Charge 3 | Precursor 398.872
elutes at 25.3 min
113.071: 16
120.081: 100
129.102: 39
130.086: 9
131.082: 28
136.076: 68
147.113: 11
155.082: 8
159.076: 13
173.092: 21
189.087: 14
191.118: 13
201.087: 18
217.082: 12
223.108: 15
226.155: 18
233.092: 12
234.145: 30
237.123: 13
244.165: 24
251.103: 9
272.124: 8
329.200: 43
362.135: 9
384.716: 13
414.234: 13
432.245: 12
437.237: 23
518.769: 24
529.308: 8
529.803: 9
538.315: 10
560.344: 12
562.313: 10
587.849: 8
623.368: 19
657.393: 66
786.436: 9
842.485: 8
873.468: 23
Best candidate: GTYSEPKSTPK, secure
PTMs: none; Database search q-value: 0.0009; Protein match: Aldo-keto reductase family 1 member D1 (AKR1D1, P51857); Organism: Homo sapiens; Precursor neutral mass: 1193.594 Da
What each peak is:
113.071: 16 [?]
120.081: 100 [?]
129.102: 39 [y1-H2O]
130.086: 9 [y1-NH3]
131.082: 28 [a2]
136.076: 68 [imm Y]
147.113: 11 [y1]
155.082: 8 [?]
159.076: 13 [b2]
173.092: 21 [?]
189.087: 14 [ST internal]
191.118: 13 [?]
201.087: 18 [?]
217.082: 12 [SE internal]
223.108: 15 [YS-CO internal]
226.155: 18 [y2-H2O]
233.092: 12 [YS-H2O internal]
234.145: 30 [?]
237.123: 13 [?]
244.165: 24 [y2]
251.103: 9 [YS internal]
272.124: 8 [?]
329.200: 43 [y6(2+)]
362.135: 9 [?]
384.716: 13 [y7-H2O(2+)]
414.234: 13 [y4-H2O]
432.245: 12 [y4]
437.237: 23 [y8(2+)]
518.769: 24 [y9(2+)]
529.308: 8 [?]
529.803: 9 [?]
538.315: 10 [?]
560.344: 12 [y5]
562.313: 10 [?]
587.849: 8 [?]
623.368: 19 [?]
657.393: 66 [y6]
786.436: 9 [y7]
842.485: 8 [?]
873.468: 23 [y8]

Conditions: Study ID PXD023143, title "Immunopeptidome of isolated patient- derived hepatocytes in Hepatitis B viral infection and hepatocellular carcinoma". The sample is from Homo sapiens. Sample details: extract: HLA-I bound peptides (immunoprecipitation). Digestion protocol: none (no protease). The spectra come from Orbitrap Fusion Lumos, and fragmentation was by HCD.